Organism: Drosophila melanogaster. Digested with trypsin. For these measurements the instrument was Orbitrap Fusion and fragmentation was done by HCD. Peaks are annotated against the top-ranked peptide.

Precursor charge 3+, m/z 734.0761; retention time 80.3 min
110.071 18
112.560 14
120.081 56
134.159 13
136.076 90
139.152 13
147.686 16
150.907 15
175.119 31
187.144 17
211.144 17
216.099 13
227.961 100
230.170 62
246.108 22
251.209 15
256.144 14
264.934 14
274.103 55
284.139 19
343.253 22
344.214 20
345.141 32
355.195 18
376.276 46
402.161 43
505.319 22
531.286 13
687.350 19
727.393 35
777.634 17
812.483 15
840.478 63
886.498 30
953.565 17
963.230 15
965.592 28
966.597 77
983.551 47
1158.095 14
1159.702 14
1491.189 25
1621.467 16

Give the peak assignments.
136.08 → imm Y
175.12 → y(1)
230.17 → whole tag
344.21 → b(1)
531.29 → y(4)
727.39 → b(5)
812.48 → a(6)
840.48 → b(6)
886.50 → y(7)
953.57 → b(7)
983.55 → y(8)

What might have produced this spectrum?
- (+229.16)-NPQTGLIYTPLIENEIR | confident, 99%

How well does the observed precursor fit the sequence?
m/z calculated: 734.0774. Resulting error: -1.7 ppm.

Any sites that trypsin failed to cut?
None.

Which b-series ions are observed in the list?
b1, b5, b6 and b7.